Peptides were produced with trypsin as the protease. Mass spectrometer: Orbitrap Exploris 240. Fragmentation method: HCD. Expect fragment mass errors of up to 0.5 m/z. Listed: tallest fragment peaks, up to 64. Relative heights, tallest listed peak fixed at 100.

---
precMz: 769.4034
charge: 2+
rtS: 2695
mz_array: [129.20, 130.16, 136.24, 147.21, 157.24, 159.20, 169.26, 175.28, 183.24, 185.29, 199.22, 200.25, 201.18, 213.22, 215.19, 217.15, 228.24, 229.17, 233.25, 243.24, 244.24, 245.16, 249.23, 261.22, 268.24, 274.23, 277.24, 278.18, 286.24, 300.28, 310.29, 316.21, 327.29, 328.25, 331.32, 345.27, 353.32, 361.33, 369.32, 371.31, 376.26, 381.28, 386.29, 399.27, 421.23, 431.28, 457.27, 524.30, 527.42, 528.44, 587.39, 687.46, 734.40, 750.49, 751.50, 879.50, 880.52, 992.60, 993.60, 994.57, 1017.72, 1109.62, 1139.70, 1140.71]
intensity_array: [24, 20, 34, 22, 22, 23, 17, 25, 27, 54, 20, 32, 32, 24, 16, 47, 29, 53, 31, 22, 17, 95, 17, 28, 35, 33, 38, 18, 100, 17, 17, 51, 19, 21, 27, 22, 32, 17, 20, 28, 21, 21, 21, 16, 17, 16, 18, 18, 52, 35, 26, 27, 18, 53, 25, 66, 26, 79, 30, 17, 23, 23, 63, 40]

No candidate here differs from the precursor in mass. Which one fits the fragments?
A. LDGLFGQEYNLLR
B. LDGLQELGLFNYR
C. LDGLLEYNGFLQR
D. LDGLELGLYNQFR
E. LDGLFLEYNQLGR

The peptide is LDGLFLEYNQLGR (E).

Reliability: 99%
Peak labels:
mz,ion
136.24,immonium Y
157.24,y1-H2O
175.28,y1
215.19,y2-NH3
229.17,b2
268.24,b3-H2O
286.24,b3
327.29,y3-H2O
328.25,y3-NH3
345.27,y3
371.31,a4
381.28,b4-H2O
399.27,b4
587.39,y5
750.49,y6
751.50,y6 isotope
879.50,y7
880.52,y7 isotope
992.60,y8
993.60,y8 isotope
1139.70,y9
1140.71,y9 isotope